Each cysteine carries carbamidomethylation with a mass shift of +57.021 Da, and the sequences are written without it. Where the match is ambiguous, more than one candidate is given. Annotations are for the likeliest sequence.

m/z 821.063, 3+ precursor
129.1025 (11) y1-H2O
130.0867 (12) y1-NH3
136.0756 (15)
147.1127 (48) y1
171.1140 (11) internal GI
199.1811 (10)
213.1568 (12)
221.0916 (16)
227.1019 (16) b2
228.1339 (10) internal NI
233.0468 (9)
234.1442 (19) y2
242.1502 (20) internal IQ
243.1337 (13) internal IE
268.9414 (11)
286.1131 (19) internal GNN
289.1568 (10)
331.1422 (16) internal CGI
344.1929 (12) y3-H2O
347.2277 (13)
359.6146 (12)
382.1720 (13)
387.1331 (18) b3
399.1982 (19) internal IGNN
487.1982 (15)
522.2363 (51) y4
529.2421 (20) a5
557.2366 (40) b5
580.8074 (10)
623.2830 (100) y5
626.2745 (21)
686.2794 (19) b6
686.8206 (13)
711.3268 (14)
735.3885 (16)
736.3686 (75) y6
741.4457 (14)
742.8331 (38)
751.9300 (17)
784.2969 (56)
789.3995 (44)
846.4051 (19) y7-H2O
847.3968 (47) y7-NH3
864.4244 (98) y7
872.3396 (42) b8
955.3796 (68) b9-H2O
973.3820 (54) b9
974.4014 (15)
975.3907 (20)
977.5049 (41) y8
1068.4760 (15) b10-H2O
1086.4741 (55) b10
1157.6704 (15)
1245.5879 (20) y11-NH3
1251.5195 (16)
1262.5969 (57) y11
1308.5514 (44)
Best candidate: PECGIEGETIIGNNIQLTCQSK
ID confidence: 0.99
Also possible: nothing close
Molecular formula: C101H169N29O38S2 | Calculated mass: 2460.1625 Da | Bonds covered: 15 of 21 | Source protein: Cell surface A33 antigen (GPA33, Q99795) | Residues: 144-165 | Protein's organism: Homo sapiens | Observed mass: 2460.167 Da | Stretches of unproven order: P1-E2, G4-I5, G7-E8, G12-N14, C19-Q20

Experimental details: Species: Homo sapiens. Recorded for this sample: material: colorectal tissue, microdissected cells (FFPE); clinical group: adenoma. Proteins were cut into peptides with trypsin. Tandem mass spectra were obtained by HCD.